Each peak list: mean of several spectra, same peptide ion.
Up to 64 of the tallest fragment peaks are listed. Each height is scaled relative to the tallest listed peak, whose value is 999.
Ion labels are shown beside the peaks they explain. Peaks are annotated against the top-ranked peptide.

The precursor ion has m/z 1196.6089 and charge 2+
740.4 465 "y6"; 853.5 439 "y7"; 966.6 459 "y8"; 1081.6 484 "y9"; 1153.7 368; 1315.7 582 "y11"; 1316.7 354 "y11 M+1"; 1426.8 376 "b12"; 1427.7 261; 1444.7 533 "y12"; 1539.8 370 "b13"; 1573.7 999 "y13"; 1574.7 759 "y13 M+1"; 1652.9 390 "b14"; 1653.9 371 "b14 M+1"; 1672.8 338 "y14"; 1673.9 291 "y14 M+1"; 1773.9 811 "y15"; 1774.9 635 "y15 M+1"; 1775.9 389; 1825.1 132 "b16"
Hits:
1. KYTLITVEEYADILTAC(cam)NFK (prob. 0.99)
Modified residues: carbamidomethylation on C17; Share of listed intensity explained: 90%; Bonds covered: 10 of 19; Source protein: Phosphoethanolamine N-methyltransferase (PMT, Q8IDQ9); Residues: 180-199

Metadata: The sample analysed here came from Plasmodium falciparum. Method used for fragmentation: CID. Fragments were measured at unit resolution, so match them within 0.5 m/z.